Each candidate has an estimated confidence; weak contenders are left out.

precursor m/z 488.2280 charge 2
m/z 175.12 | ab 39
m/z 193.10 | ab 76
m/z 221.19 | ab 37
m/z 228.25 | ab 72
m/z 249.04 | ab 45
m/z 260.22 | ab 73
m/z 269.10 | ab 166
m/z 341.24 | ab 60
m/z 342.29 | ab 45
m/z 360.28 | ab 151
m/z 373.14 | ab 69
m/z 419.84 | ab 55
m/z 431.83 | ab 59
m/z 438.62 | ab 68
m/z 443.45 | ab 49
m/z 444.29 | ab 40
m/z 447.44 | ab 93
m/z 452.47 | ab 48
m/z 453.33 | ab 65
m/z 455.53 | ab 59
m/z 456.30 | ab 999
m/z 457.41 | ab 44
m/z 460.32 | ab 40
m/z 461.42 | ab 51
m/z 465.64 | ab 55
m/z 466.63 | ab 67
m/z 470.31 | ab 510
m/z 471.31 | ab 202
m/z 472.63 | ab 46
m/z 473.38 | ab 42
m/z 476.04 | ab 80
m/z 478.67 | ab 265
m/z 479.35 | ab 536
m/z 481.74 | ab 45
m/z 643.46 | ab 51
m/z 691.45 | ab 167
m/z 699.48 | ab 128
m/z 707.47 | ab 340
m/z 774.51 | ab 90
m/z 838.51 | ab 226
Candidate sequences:
1. HMGQVM(+15.99)TR, probability 80%
2. HM(+15.99)GQVMTR, probability 10%
The doubt is over which residue is modified.
Observed mass: 974.441 Da
Explained peaks, assuming the first:
m/z 175.12 | ab 39 | annotation y(1)
m/z 193.10 | ab 76 | annotation ?
m/z 221.19 | ab 37 | annotation ?
m/z 228.25 | ab 72 | annotation ?
m/z 249.04 | ab 45 | annotation ?
m/z 260.22 | ab 73 | annotation ?
m/z 269.10 | ab 166 | annotation b(2)
m/z 341.24 | ab 60 | annotation ?
m/z 342.29 | ab 45 | annotation ?
m/z 360.28 | ab 151 | annotation ?
m/z 373.14 | ab 69 | annotation ?
m/z 419.84 | ab 55 | annotation y(7)²⁺
m/z 431.83 | ab 59 | annotation ?
m/z 438.62 | ab 68 | annotation ?
m/z 443.45 | ab 49 | annotation ?
m/z 444.29 | ab 40 | annotation ?
m/z 447.44 | ab 93 | annotation ?
m/z 452.47 | ab 48 | annotation ?
m/z 453.33 | ab 65 | annotation ?
m/z 455.53 | ab 59 | annotation ?
m/z 456.30 | ab 999 | annotation ?
m/z 457.41 | ab 44 | annotation ?
m/z 460.32 | ab 40 | annotation ?
m/z 461.42 | ab 51 | annotation ?
m/z 465.64 | ab 55 | annotation ?
m/z 466.63 | ab 67 | annotation ?
m/z 470.31 | ab 510 | annotation ?
m/z 471.31 | ab 202 | annotation ?
m/z 472.63 | ab 46 | annotation ?
m/z 473.38 | ab 42 | annotation ?
m/z 476.04 | ab 80 | annotation ?
m/z 478.67 | ab 265 | annotation ?
m/z 479.35 | ab 536 | annotation prec-H2O²⁺
m/z 481.74 | ab 45 | annotation ?
m/z 643.46 | ab 51 | annotation ?
m/z 691.45 | ab 167 | annotation ?
m/z 699.48 | ab 128 | annotation ?
m/z 707.47 | ab 340 | annotation y(6)
m/z 774.51 | ab 90 | annotation ?
m/z 838.51 | ab 226 | annotation y(7)

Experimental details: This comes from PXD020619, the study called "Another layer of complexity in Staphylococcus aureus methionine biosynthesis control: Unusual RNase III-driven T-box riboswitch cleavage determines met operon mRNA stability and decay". The sample derives from Staphylococcus aureus subsp. aureus str. Newman. Proteins were cut into peptides with trypsin. The data were collected using CID fragmentation. The fragment scans are low resolution (about ±0.5 m/z).